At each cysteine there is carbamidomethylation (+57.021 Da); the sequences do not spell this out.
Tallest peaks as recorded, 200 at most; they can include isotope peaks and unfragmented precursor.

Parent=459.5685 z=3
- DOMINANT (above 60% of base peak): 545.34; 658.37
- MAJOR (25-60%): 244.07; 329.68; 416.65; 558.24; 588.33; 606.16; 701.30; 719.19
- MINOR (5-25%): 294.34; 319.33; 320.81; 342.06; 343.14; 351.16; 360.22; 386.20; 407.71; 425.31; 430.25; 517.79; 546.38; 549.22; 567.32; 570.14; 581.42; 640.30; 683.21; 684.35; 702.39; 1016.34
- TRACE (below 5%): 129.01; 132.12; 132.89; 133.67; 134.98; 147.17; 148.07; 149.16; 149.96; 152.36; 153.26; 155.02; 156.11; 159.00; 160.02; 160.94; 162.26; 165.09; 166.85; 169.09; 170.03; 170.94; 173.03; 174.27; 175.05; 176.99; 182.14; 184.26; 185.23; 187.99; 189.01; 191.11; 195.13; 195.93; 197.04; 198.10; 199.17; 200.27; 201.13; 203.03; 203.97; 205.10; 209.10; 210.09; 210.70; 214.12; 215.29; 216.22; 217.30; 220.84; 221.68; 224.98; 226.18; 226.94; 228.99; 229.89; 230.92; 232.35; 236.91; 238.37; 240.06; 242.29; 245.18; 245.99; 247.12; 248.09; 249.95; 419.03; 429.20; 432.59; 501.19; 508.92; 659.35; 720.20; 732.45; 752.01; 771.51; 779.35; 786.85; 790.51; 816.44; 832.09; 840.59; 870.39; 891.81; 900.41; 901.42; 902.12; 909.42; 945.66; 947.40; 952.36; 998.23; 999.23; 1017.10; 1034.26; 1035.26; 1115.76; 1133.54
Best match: NTSESSLLDSVPK
Posterior probability: 0.99
PTMs: none | Chemical formula: C57H97N15O24 | Precursor mass error: +0.4 ppm | Explained intensity: 78% | Neutral mass: 1375.684 Da
Fragment assignments: y_2-H2O 226.18 | y_2 244.07 | y_6-H2O++ 320.81 | y_6++ 329.68 | y_3 343.14 | b_7-H2O++ 351.16 | b_7++ 360.22 | y_7++ 386.20 | b_8-H2O++ 407.71 | b_8++ 416.65 | y_4 430.25 | b_5-H2O 501.19 | b_10-H2O++ 508.92 | b_10++ 517.79 | y_5 545.34 | y_5 isotope 546.38 | b_11-H2O++ 558.24 | b_11++ 567.32 | y_11++ 581.42 | b_6 606.16 | y_6-H2O 640.30 | y_6 658.37 | y_6 isotope 659.35 | b_7-H2O 701.30 | b_7-H2O isotope 702.39 | b_7 719.19 | b_7 isotope 720.20 | y_7 771.51 | b_10-H2O 1016.34

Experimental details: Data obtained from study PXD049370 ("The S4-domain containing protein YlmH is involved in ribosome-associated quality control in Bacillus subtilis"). Derived from Bacillus subtilis subsp. subtilis str. 168. The study looks for new ribosome rescue factors in Bacillus subtilis and identifies YlmH as a ribosome-associated quality control factor. Proteomics of anti-FLAG pull-downs (YlmH-FLAG, other tagged proteins and an untagged control) confirmed that YlmH co-purifies with 50S ribosomal subunit proteins. The sample: strain: 168; material: cells; medium: LB; extract: anti-FLAG affinity pull-down, in-gel tryptic digest. Digestion of the proteins employed trypsin. The experiment used Q Exactive Plus as its mass spectrometer. Fragments were measured at unit resolution, so match them within 0.5 m/z.